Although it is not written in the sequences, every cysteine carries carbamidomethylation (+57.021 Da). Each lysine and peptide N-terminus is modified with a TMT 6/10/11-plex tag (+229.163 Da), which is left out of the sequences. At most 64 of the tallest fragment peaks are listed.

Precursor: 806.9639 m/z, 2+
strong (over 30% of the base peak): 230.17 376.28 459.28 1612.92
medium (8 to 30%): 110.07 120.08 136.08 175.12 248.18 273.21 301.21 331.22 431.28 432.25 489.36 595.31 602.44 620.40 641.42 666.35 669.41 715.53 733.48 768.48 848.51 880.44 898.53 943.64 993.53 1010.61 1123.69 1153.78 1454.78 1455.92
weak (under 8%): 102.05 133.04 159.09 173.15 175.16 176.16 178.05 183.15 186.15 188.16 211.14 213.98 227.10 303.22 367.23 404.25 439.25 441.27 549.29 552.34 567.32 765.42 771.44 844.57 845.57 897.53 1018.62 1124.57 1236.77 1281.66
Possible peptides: {"AMYAVDLMLK": "99%"}
Calculated monoisotopic mass: 1611.9134 Da
Precursor error: -0.1 ppm
Explained intensity: 50%
Precursor neutral mass: 1611.913 Da
Interpreted peaks: imm Y = 136.08 | whole tag = 230.17 | a1 = 273.21 | b1 = 301.21 | y1 = 376.28 | a2 = 404.25 | b2 = 432.25 | y2 = 489.36 | a3 = 567.32 | b3 = 595.31 | y3 = 620.40 | b4 = 666.35 | y4 = 733.48 | b5 = 765.42 | y5 = 848.51 | b6 = 880.44 | b7 = 993.53 | y7 = 1018.62 | b8 = 1124.57 | parent = 1612.92

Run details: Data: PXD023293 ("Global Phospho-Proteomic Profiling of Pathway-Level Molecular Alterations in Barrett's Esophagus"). The material is from Homo sapiens. Conditions of this sample: material: esophageal biopsy; multiplexed: Barrett's esophagus, paired adjacent normal and non-Barrett's control biopsies. Protease: trypsin. Source instrument: Q Exactive HF-X. Multiply charged fragments may be listed at their singly charged m/z, since the data were charge-deconvoluted.